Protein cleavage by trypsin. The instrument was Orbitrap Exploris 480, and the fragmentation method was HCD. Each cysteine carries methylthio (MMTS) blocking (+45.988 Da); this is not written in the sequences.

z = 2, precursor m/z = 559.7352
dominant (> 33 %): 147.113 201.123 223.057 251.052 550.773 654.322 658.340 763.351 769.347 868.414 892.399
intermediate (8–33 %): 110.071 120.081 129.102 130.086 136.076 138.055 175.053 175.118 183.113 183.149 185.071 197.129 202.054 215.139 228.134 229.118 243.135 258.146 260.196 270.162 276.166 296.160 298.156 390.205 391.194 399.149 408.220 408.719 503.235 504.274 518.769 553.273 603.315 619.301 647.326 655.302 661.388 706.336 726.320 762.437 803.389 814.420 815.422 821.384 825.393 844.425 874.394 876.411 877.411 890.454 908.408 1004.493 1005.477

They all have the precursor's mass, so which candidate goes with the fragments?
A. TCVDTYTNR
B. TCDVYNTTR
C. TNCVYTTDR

A

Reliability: confident, 99%
Ions assigned: imm Y at 136.076, y1 at 175.118, a2 at 223.057, b2 at 251.052, y3 at 390.205, y4 at 553.273, y5 at 654.322, y6 at 769.347, y7 at 868.414